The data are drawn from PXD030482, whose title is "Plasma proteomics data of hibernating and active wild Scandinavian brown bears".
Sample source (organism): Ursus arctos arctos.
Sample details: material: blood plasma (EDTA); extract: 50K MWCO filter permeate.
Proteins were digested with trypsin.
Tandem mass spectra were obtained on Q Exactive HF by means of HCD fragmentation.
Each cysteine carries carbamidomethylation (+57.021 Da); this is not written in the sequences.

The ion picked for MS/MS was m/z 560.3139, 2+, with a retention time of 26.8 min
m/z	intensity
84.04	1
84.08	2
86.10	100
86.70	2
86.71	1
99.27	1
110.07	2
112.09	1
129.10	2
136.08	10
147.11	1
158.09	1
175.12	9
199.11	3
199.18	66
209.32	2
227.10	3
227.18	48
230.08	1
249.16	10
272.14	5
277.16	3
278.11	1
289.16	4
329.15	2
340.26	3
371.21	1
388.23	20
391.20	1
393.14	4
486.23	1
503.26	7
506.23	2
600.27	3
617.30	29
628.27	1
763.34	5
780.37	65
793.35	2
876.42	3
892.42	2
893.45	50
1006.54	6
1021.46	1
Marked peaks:
mz,ion
175.12,y1 +R
289.16,y2 +N
388.23,y3 +V
503.26,y4 +D
617.30,y5 +N
780.37,y6 +Y
893.45,y7 +I
1006.54,y8 +L
227.18,b2 +LL
340.26,b3 +I
158.09,y1-NH3
272.14,y2-NH3
371.21,y3-NH3
486.23,y4-NH3
600.27,y5-NH3
763.34,y6-NH3
876.42,y7-NH3
199.18,a2
230.08,internal ND
249.16,internal IY-CO
277.16,internal IY
278.11,internal YN
329.15,internal NDV
391.20,internal IYN
393.14,internal YND
506.23,internal IYND
86.10,imm(L/I)
112.09,imm(R-NH3)
136.08,imm(Y)
Candidate peptides:
1. LLIYNDVNR [75%]